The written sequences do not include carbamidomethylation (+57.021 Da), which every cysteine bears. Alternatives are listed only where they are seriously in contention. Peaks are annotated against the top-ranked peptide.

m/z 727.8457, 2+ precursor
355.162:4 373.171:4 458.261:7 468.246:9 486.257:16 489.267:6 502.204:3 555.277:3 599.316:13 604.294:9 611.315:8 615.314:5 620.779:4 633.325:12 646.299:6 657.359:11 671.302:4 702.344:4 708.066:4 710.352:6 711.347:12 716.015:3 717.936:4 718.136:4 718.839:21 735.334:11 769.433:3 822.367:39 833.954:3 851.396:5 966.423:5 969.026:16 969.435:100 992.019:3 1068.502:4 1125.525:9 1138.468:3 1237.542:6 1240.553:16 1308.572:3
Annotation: 489.267 -> y_5, 604.294 -> y_6 +D, 735.334 -> y_7 +M, 822.367 -> y_8 +S, 969.435 -> y_9 +F, 1068.502 -> y_10 +V, 1125.525 -> y_11 +G, 1240.553 -> y_12 +D, 620.779 -> y_12^2+, 671.302 -> y_13^2+ +T, 486.257 -> b_5, 633.325 -> b_6 +F, 851.396 -> b_8 +SM, 966.423 -> b_9 +D, 1138.468 -> b_11 +GD, 1237.542 -> b_12 +V, 1308.572 -> b_13 +A, 468.246 -> b_5-H2O, 615.314 -> b_6-H2O, 702.344 -> b_7-H2O, 458.261 -> a_5, 718.839 -> p-H2O^2+, 373.171 -> int. TDGV
Putative peptide: ITDGVFSMDGDVAK
Reliability: almost certain, 99%
Mods: none; Elemental formula: C62H99N15O23S; Calculated monoisotopic mass: 1453.6759 Da; Error: +0.7 ppm; Bonds covered: 12 of 13; Protein: Putative pyridoxal phosphate-dependent acyltransferase (SAV0550, P60121); Observed mass: 1453.677 Da; Peptide ends: one end was not made by the enzyme; Residues whose order the peaks leave open: G10-D11

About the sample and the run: In terms of species, the sample is from Staphylococcus aureus. Sample details: strain: USA300 JE2; material: cells; medium: tryptic soy agar with 100 mM MgCl2; time: 24 h growth; extract: streptavidin enrichment of probe-labelled proteins. Proteolysis was carried out with trypsin. How were the spectra acquired? On LTQ Orbitrap, using CID.